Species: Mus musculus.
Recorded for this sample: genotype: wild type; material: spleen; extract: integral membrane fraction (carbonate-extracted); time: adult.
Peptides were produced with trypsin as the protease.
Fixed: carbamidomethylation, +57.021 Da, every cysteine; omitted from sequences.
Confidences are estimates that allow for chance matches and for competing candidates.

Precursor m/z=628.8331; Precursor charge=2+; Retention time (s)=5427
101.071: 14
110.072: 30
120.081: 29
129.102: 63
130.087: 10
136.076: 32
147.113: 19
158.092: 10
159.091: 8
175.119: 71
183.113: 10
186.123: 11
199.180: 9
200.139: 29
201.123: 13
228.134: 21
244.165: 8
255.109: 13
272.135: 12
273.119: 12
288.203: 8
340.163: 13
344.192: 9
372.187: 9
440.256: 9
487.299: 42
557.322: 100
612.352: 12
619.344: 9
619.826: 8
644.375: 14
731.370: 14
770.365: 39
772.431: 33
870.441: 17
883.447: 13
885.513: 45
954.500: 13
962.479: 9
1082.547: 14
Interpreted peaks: 175.12 y_1 +R | 487.30 y_4 +LAQ | 731.37 y_6 +ED | 557.32 y_9²⁺ +LLR | 770.37 b_6 | 883.45 b_7 +L | 954.50 b_8 +A | 1082.55 b_9 +Q | 158.09 y_1-NH3 | 870.44 y_7-NH3 | 619.83 prec-H2O²⁺ | 101.07 Imm-Q
Peptide candidates: {"[Formyl]-DLLREDLAQR": 0.70}